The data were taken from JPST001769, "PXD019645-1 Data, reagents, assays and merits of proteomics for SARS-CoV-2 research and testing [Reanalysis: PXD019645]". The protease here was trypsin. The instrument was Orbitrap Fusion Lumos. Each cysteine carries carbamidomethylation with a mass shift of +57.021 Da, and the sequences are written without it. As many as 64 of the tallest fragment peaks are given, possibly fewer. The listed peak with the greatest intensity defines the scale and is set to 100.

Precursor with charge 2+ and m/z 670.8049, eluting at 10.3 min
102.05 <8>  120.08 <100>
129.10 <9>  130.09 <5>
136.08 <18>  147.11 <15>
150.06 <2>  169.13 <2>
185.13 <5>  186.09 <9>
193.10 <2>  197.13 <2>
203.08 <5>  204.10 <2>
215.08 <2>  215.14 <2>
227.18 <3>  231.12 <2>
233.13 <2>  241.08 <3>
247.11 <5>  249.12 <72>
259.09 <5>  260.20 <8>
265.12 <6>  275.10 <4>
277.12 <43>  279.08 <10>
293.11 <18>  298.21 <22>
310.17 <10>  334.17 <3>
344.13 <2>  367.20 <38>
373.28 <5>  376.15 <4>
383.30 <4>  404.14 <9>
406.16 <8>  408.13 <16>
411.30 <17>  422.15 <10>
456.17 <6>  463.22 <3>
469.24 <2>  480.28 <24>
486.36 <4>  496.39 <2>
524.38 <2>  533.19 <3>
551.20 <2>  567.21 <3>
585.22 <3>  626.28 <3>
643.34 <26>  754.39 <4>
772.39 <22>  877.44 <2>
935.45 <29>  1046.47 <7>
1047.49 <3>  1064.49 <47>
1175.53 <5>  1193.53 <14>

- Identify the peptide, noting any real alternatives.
  FEEYEYLGYK
Match confidence: firm, 99%

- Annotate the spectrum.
  147.11	y1
310.17	y2
367.20	y3
480.28	y4
643.34	y5
772.39	y6
935.45	y7
1064.49	y8
1193.53	y9
277.12	b2
406.16	b3
129.10	y1-H2O
130.09	y1-NH3
1175.53	y9-H2O
249.12	a2
241.08	internal-EE-H2O
259.09	internal-EE
265.12	internal-EY-CO
275.10	internal-EY-H2O
293.11	internal-EY
334.17	internal-YLG
404.14	internal-EEY-H2O
422.15	internal-EEY
456.17	internal-YEY
463.22	internal-EYLG
551.20	internal-EEYE
585.22	internal-EYEY
102.05	immonium E
120.08	immonium F
136.08	immonium Y

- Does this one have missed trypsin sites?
  None were missed.

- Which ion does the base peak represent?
  Ion immonium F is the peak at m/z 120.08: the immonium ion of phenylalanine.

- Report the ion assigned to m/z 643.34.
  m/z 643.34 is assigned as y5, that is, the last 5 residues (YLGYK), charge 1+.